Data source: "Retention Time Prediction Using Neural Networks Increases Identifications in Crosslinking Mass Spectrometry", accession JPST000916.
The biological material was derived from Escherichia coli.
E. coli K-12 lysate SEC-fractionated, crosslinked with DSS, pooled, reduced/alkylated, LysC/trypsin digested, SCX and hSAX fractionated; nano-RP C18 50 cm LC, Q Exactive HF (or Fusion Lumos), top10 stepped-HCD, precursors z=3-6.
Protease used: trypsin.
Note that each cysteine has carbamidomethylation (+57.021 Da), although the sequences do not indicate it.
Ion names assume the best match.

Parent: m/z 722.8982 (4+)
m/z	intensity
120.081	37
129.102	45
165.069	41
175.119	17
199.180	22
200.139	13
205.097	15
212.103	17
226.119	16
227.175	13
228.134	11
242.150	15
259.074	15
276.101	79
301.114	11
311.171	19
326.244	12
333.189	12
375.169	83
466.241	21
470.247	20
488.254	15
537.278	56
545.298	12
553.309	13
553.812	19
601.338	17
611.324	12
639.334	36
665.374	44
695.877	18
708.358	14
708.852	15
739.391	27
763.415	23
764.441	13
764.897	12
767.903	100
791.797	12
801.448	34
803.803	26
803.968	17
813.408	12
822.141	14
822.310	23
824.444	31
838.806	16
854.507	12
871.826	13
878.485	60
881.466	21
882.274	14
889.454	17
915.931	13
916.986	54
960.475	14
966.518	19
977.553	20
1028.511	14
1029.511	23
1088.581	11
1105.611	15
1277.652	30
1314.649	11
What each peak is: y1 (175.12) | internal IL-CO (199.18) | internal KA (200.14) | b2-CH4SO (212.10) | internal IL (227.18) | internal QV (228.13) | b2-NH3 (259.07) | b2 (276.10) | internal GDQ (301.11) | b3-CH4SO (311.17) | internal VIL (326.24) | y6^2 (333.19) | b3 (375.17) | y4 (466.24) | b4-H2O (470.25) | b4 (488.25) | y5 (537.28) | y10^2 (553.31) | b5 (601.34) | y12^2 (639.33) | y6 (665.37) | y13^2 (695.88) | y14^2 (739.39) | y22^3 (763.42) | y7 (764.44) | y15^2 (767.90) | y16^2 (824.44) | y24^3 (838.81) | y25^3 (871.83) | y8 (878.49) | y17^2 (881.47) | y18^2 (916.99) | y19^2 (966.52) | y9 (977.55) | y10-NH3 (1088.58) | y10 (1105.61) | y12 (1277.65)
Proposed peptide: M(ox)QVILLDKVANLGSLGDQVNVKAGYAR
Confidence: very strong, 99%
Theoretical neutral mass: 2887.5590 Da; Error: +1.6 ppm; Protein: Large ribosomal subunit protein bL9 (rplI, P0A7R3); Species: Escherichia coli; Stretches of unproven order: M1-Q2, L6-K8, G16-D17, G24-A26